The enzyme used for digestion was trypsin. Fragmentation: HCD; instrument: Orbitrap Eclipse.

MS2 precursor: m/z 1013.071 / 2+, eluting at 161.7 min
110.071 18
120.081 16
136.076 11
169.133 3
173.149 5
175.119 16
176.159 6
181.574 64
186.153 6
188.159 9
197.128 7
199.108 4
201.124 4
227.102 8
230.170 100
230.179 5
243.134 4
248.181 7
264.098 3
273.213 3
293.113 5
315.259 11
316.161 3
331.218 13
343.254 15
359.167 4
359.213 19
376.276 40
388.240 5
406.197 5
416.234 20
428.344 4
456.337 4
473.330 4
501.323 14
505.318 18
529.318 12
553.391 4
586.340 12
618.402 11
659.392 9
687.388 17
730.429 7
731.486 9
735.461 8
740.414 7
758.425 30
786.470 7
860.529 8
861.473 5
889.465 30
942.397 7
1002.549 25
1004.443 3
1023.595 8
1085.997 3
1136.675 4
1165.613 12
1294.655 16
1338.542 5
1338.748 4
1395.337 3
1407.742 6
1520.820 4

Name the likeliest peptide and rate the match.
[TMT6plex]-EGLGTAMLYELIEK[TMT6plex] (prob. 99%)

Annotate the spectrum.
immonium Y (136.076), whole tag (230.170), int EL (243.134), int YE (293.113), a1 (331.218), b1 (359.213), y1 (376.276), a2 (388.240), int LYE (406.197), b2 (416.234), a3 (501.323), y2 (505.318), b3 (529.318), b4 (586.340), y3 (618.402), a5 (659.392), b5 (687.388), a6 (730.429), y4 (731.486), b6-H2O (740.414), b6 (758.425), y5 (860.529), a7 (861.473), b7 (889.465), b8 (1002.549), y6 (1023.595), y7 (1136.675), b9 (1165.613), b10 (1294.655), y9 (1338.748), b11 (1407.742), b12 (1520.820)

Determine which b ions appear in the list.
b1, b2, b3, b4, b5, b6, b7, b8, b9, b10, b11 and b12.